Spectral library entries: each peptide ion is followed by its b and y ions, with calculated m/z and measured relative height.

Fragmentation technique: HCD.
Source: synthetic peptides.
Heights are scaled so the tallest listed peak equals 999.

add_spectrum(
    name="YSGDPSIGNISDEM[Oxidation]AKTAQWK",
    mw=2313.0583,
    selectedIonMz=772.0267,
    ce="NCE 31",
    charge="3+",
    mzs=[147.113,251.103,308.124,333.192,423.151,461.251,532.288,554.776,612.290,633.336,655.806,712.348,720.320,761.430,769.369,797.880,832.468,854.422,897.938,946.465,1032.489,1108.546,1223.573,1310.604,1594.753],
    intensities=[189,568,85,211,565,48,111,27,30,211,177,134,80,95,38,597,92,207,166,999,119,74,43,194,33],
    annotation=["y1","b2","b3","y2","b4","y3","y4","y9²⁺","y10²⁺","y5","y11²⁺","y12²⁺","b7","y6","y13²⁺","y14²⁺","y7","y15²⁺","y16²⁺","y17²⁺","y19²⁺","y9","y10","y11","y14"]
)

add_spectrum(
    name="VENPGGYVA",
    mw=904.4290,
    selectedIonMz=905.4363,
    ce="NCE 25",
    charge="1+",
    mzs=[189.123,229.118,343.161,352.187,409.208,440.214,466.230,497.235,554.257,563.282,677.325,717.320,806.368,816.389],
    intensities=[5,9,54,6,3,17,4,49,102,999,215,490,8,415],
    annotation=["y2","b2","b3","y3","y4","b4","y5","b5","b6","y6","y7","b7","y8","b8"]
)

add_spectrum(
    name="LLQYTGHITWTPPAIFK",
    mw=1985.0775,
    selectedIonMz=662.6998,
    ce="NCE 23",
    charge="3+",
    mzs=[147.113,227.175,294.181,336.708,355.234,387.231,514.282,607.322,619.345,657.846,672.408,684.377,734.901,773.456,813.425,816.433,880.462,937.004,959.535,1027.557,1060.583],
    intensities=[89,664,50,197,235,43,84,114,53,149,490,97,171,175,60,625,999,107,143,66,77],
    annotation=["y1","b2","y2","y6²⁺","b3","y7²⁺","b9²⁺","b10²⁺","b5","b11²⁺","y6","y12²⁺","y13²⁺","y7","b7","y14²⁺","y15²⁺","y16²⁺","y8","b9","y9"]
)